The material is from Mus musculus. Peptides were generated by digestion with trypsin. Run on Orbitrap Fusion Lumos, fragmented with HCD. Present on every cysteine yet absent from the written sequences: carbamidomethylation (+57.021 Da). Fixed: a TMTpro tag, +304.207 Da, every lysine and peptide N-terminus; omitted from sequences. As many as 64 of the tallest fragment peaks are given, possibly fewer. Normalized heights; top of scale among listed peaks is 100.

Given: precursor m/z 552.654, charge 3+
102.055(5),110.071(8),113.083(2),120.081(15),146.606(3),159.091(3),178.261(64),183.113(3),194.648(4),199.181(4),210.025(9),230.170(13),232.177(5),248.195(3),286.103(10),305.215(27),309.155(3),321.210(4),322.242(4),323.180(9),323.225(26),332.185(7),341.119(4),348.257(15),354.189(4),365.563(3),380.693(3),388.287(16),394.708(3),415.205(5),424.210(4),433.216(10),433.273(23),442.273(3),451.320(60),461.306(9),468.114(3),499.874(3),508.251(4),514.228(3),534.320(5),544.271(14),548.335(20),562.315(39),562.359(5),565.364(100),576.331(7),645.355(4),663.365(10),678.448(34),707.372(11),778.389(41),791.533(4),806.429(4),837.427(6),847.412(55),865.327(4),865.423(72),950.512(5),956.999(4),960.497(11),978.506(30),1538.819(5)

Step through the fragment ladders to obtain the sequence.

Precursor neutral mass is 1654.940 Da (m/z 552.654, charge state 3+).

With water plus a proton (19.018) as the starting point, the y ladder from the C-terminus reads:
y1 451.320: +432.302 = K(+304.21)
y2 565.364: +114.044 = N
y3 678.448: +113.084 = L/I
y4 791.533: +113.085 = L/I
The last y ion falls 864.41 short of MH+, which corresponds to an unresolved gap

We read the b series from the N-terminus, starting from a proton (1.007):
b1 433.273: +432.266 = Q with the terminal +304.21
b2 562.315: +129.042 = E
b3 663.365: +101.050 = T
b4 778.389: +115.024 = D
b5 865.423: +87.034 = S
b6 978.506: +113.083 = L/I
Last b -> MH+ - H2O (whole peptide): 659.43 = an unresolved gap

The match is QETDSLLNK (calculated mass 1654.939 Da). The steps do not tell L from I, so the letters chosen there are not shown by the ladders.

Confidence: 99%
Fragment matches: immonium E 102.055; whole tag 305.215; b1 433.273; y1 451.320; a2 534.320; y2-NH3 548.335; b2 562.315; y2 565.364; b3-H2O 645.355; b3 663.365; y3 678.448; b4 778.389; y4 791.533; a5 837.427; b5-H2O 847.412; b5 865.423; a6 950.512; b6-H2O 960.497; b6 978.506